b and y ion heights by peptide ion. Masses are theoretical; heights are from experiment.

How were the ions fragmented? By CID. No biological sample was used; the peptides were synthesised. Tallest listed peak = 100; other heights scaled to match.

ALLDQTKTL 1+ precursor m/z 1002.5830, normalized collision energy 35
298.213:1 (b3)
361.245:4 (y3)
413.239:6 (b4)
462.292:7 (y4)
541.298:11 (b5)
590.351:8 (y5)
642.346:37 (b6)
705.378:13 (y6)
770.441:30 (b7)
818.462:11 (y7)
871.488:100 (b8)
931.546:1 (y8)

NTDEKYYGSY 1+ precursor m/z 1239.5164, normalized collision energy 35
460.167:19 (b4)
489.198:1 (y4)
588.262:19 (b5)
652.261:4 (y5)
751.326:94 (b6)
780.356:30 (y6)
909.399:57 (y7)
914.389:100 (b7)
971.411:31 (b8)
1024.426:18 (y8)
1058.443:62 (b9)
1125.474:7 (y9)

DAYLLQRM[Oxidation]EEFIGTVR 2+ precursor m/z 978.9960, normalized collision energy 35
350.135:2 (b3)
375.235:1 (y3)
432.257:4 (y4)
463.219:2 (b4)
504.253:1 (b8 2+)
545.341:4 (y5)
549.268:1 (y9 2+)
576.303:2 (b5)
627.319:1 (y10 2+)
633.295:1 (b10 2+)
691.348:2 (y11 2+)
692.409:26 (y6)
704.361:3 (b6)
706.829:2 (b11 2+)
747.890:2 (y12 2+)
763.371:1 (b12 2+)
791.882:2 (b13 2+)
804.432:3 (y13 2+)
821.452:17 (y7)
842.406:2 (b14 2+)
860.462:4 (b7)
885.964:3 (y14 2+)
891.940:2 (b15 2+)
921.483:100 (y15 2+)
950.494:6 (y8)
1007.498:1 (b8)
1097.530:3 (y9)
1136.541:8 (b9)
1253.631:1 (y10)
1265.583:11 (b10)
1381.689:1 (y11)
1412.651:2 (b11)
1494.773:1 (y12)
1525.736:4 (b12)
1582.757:2 (b13)
1607.857:1 (y13)
1683.805:1 (b14)
1782.873:4 (b15)

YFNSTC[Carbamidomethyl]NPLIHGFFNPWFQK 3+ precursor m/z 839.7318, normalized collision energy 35
275.171:3 (y2)
311.139:48 (b2)
422.240:6 (y3)
425.182:40 (b3)
512.214:16 (b4)
557.279:4 (y8 2+)
585.790:5 (y9 2+)
608.319:6 (y4)
613.262:14 (b5)
654.320:57 (y10 2+)
674.311:18 (b11 2+)
702.822:28 (b12 2+)
705.372:85 (y5)
767.404:60 (y12 2+)
773.292:33 (b6)
776.356:34 (b13 2+)
819.415:56 (y6)
887.335:21 (b7)
906.912:13 (b15 2+)
966.483:57 (y7)
984.388:7 (b8)
1048.478:100 (b17 2+)
1097.472:7 (b9)
1113.552:17 (y8)
1122.012:13 (b18 2+)
1170.573:45 (y9)
1177.562:64 (y19 2+)
1186.041:11 (b19 2+)
1210.556:6 (b10)
1307.632:20 (y10)
1347.615:1 (b11)
1404.636:2 (b12)
1420.716:4 (y11)
1533.800:21 (y12)
1551.705:4 (b13)
1630.853:2 (y13)

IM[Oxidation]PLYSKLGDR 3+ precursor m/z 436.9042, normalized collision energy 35
175.119:2 (y1)
230.629:1 (y4 2+)
261.127:11 (b2)
290.146:1 (y2)
294.677:1 (y5 2+)
338.193:1 (y6 2+)
347.167:2 (y3)
358.180:1 (b3)
419.725:2 (y7 2+)
425.231:1 (b7 2+)
460.251:2 (y4)
471.264:1 (b4)
476.267:1 (y8 2+)
481.773:1 (b8 2+)
510.283:1 (b9 2+)
524.793:100 (y9 2+)
567.797:3 (b10 2+)
588.346:4 (y5)
598.311:5 (y10 2+)
634.327:1 (b5)
675.378:1 (y6)
721.359:1 (b6)
838.442:1 (y7)
849.454:1 (b7)
951.526:1 (y8)
962.538:1 (b8)

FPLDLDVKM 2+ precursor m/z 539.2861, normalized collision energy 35
245.128:21 (b2)
278.153:23 (y2)
303.170:1 (y5 2+)
358.213:10 (b3)
377.222:100 (y3)
417.225:9 (y7 2+)
465.752:59 (y8 2+)
473.239:16 (b4)
492.249:17 (y4)
586.324:4 (b5)
605.333:13 (y5)
701.350:74 (b6)
720.360:14 (y6)
800.419:31 (b7)
833.444:18 (y7)
928.514:9 (b8)
930.496:29 (y8)

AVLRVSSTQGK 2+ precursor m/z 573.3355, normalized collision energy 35
171.113:8 (b2)
204.134:24 (y2)
270.187:6 (b5 2+)
284.197:3 (b3)
304.156:3 (y6 2+)
332.193:6 (y3)
353.690:2 (y7 2+)
407.743:4 (b8 2+)
431.741:6 (y8 2+)
433.241:23 (y4)
440.298:19 (b4)
488.283:30 (y9 2+)
500.283:13 (b10 2+)
520.273:29 (y5)
537.817:15 (y10 2+)
539.366:19 (b5)
607.305:17 (y6)
626.398:32 (b6)
706.373:27 (y7)
713.430:25 (b7)
814.478:38 (b8)
862.474:5 (y8)
942.537:100 (b9)
975.558:10 (y9)
999.558:51 (b10)
1074.627:1 (y10)

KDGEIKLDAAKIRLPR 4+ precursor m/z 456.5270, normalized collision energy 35
175.119:1 (y1)
181.124:1 (y4 3+)
193.132:1 (y3 2+)
218.818:1 (y5 3+)
244.129:1 (b2)
261.517:1 (y6 3+)
262.157:1 (b7 3+)
271.182:1 (y4 2+)
272.142:1 (b5 2+)
272.172:1 (y2)
285.196:1 (y7 3+)
301.151:1 (b3)
308.875:1 (y8 3+)
324.178:1 (b9 3+)
327.724:1 (y5 2+)
336.190:1 (b6 2+)
347.217:1 (y9 3+)
347.857:1 (b10 3+)
384.912:21 (y10 3+)
385.256:21 (y3)
390.556:1 (b11 3+)
391.772:1 (y6 2+)
392.732:2 (b7 2+)
427.610:10 (y11 3+)
430.193:5 (b4)
450.245:1 (b8 2+)
462.809:13 (y8 2+)
465.305:42 (y12 3+)
480.284:1 (b13 3+)
508.319:1 (y13 3+)
517.979:1 (b14 3+)
520.322:24 (y9 2+)
521.282:20 (b10 2+)
527.326:29 (y14 3+)
541.357:1 (y4)
543.277:3 (b5)
550.330:1 (b15 3+)
565.669:100 (y15 3+)
576.864:33 (y10 2+)
585.330:1 (b11 2+)
640.912:7 (y11 2+)
641.872:1 (b12 2+)
654.441:3 (y5)
671.372:3 (b6)
697.454:2 (y12 2+)
782.536:1 (y6)
784.456:1 (b7)
790.486:1 (y14 2+)
853.573:1 (y7)
1041.557:1 (b10)
1152.721:1 (y10)

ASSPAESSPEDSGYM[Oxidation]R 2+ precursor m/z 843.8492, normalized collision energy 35
246.108:1 (b3)
322.154:1 (y2)
343.161:1 (b4)
414.198:1 (b5)
485.218:1 (y3)
485.700:1 (y8 2+)
529.216:1 (y9 2+)
542.239:6 (y4)
543.241:6 (b6)
629.271:15 (y5)
630.273:7 (b7)
637.254:2 (y11 2+)
672.772:1 (y12 2+)
717.305:9 (b8)
721.299:100 (y13 2+)
744.298:6 (y6)
764.815:39 (y14 2+)
808.331:3 (y15 2+)
814.358:1 (b9)
873.341:1 (y7)
943.400:3 (b10)
970.393:64 (y8)
1057.426:29 (y9)
1058.427:17 (b11)
1144.458:32 (y10)
1145.459:14 (b12)
1202.481:1 (b13)
1273.500:11 (y11)
1344.537:2 (y12)
1365.544:2 (b14)
1441.590:2 (y13)
1512.579:2 (b15)
1528.622:1 (y14)
1615.654:1 (y15)

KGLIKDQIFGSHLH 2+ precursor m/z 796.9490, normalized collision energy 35
269.161:5 (y2)
299.208:2 (b3)
392.240:1 (b7 2+)
405.716:1 (y7 2+)
406.220:2 (y3)
412.292:8 (b4)
493.252:2 (y4)
522.316:1 (b9 2+)
527.259:2 (y9 2+)
540.387:9 (b5)
550.273:12 (y5)
550.827:1 (b10 2+)
591.307:4 (y10 2+)
594.343:1 (b11 2+)
647.849:2 (y11 2+)
655.414:19 (b6)
662.872:18 (b12 2+)
697.342:19 (y6)
704.391:6 (y12 2+)
719.414:100 (b13 2+)
732.902:24 (y13 2+)
783.472:5 (b7)
810.426:5 (y7)
896.556:14 (b8)
938.484:12 (y8)
1043.625:12 (b9)
1053.511:21 (y9)
1100.646:4 (b10)
1181.606:14 (y10)
1187.678:5 (b11)
1294.690:3 (y11)
1324.737:11 (b12)
1407.774:1 (y12)
1437.821:29 (b13)
1464.796:3 (y13)

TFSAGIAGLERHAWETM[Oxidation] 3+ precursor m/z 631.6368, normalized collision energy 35
249.123:7 (b2)
267.101:1 (y2)
336.155:1 (b3)
396.144:1 (y3)
407.193:1 (b4)
464.214:1 (b5)
473.714:1 (y7 2+)
538.235:1 (y8 2+)
552.296:2 (b11 2+)
577.298:2 (b6)
582.223:2 (y4)
594.777:2 (y9 2+)
620.825:1 (b12 2+)
623.288:5 (y10 2+)
653.260:1 (y5)
656.344:1 (b13 2+)
658.806:3 (y11 2+)
705.357:1 (b8)
715.348:3 (y12 2+)
743.859:12 (y13 2+)
749.383:1 (b14 2+)
779.378:8 (y14 2+)
790.319:1 (y6)
813.905:17 (b15 2+)
818.441:1 (b9)
822.894:100 (y15 2+)
864.429:4 (b16 2+)
896.428:2 (y16 2+)
946.420:1 (y7)
947.483:1 (b10)
1075.463:1 (y8)
1103.584:1 (b11)
1188.547:1 (y9)
1245.568:1 (y10)
1316.605:1 (y11)
1429.689:1 (y12)

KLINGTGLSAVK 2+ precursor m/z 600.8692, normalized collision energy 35
242.186:9 (b2)
246.181:8 (y2)
314.195:1 (b6 2+)
317.218:6 (y3)
338.205:5 (y7 2+)
355.270:13 (b3)
399.248:2 (b8 2+)
404.250:13 (y4)
469.313:10 (b4)
478.282:3 (b10 2+)
480.280:2 (y10 2+)
517.334:6 (y5)
526.335:6 (b5)
527.816:5 (b11 2+)
536.822:6 (y11 2+)
574.356:18 (y6)
627.382:4 (b6)
675.404:10 (y7)
684.404:2 (b7)
732.425:41 (y8)
797.488:10 (b8)
846.468:81 (y9)
884.520:7 (b9)
955.557:32 (b10)
959.552:100 (y10)
1054.625:52 (b11)
1072.636:72 (y11)

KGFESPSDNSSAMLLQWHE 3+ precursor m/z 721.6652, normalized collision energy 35
236.103:1 (y3 2+)
285.119:7 (y2)
300.132:1 (y4 2+)
333.192:1 (b3)
367.179:1 (b7 2+)
413.216:4 (y6 2+)
462.235:5 (b4)
471.199:36 (y3)
478.737:5 (y7 2+)
514.255:4 (y8 2+)
525.230:7 (b10 2+)
549.267:11 (b5)
557.771:8 (y9 2+)
568.746:7 (b11 2+)
599.257:68 (y4)
601.287:6 (y10 2+)
604.265:16 (b12 2+)
646.320:6 (b6)
658.309:6 (y11 2+)
669.785:42 (b13 2+)
712.341:84 (y5)
715.822:4 (y12 2+)
726.327:11 (b14 2+)
733.352:2 (b7)
759.338:3 (y13 2+)
782.869:100 (b15 2+)
825.425:22 (y6)
846.898:66 (b16 2+)
848.378:25 (b8)
851.380:5 (y15 2+)
915.902:9 (y16 2+)
939.938:11 (b17 2+)
956.466:18 (y7)
962.421:5 (b9)
989.436:2 (y17 2+)
1008.468:33 (b18 2+)
1017.947:10 (y18 2+)
1027.503:6 (y8)
1049.453:3 (b10)
1114.535:2 (y9)
1136.485:4 (b11)
1201.567:1 (y10)
1207.523:6 (b12)
1315.610:1 (y11)
1338.563:3 (b13)
1451.647:1 (b14)
1564.731:1 (b15)

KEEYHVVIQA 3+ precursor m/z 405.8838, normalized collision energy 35
194.097:1 (b3 2+)
218.114:1 (y2)
258.145:1 (b2)
275.629:1 (b4 2+)
331.198:1 (y3)
333.700:1 (y6 2+)
344.158:1 (b5 2+)
387.187:2 (b3)
393.693:1 (b6 2+)
415.232:1 (y7 2+)
430.266:1 (y4)
443.227:6 (b7 2+)
479.753:1 (y8 2+)
499.769:52 (b8 2+)
529.334:1 (y5)
544.275:9 (y9 2+)
563.798:100 (b9 2+)
666.393:1 (y6)
687.310:1 (b5)
786.378:1 (b6)
829.457:1 (y7)
885.446:1 (b7)
998.531:1 (b8)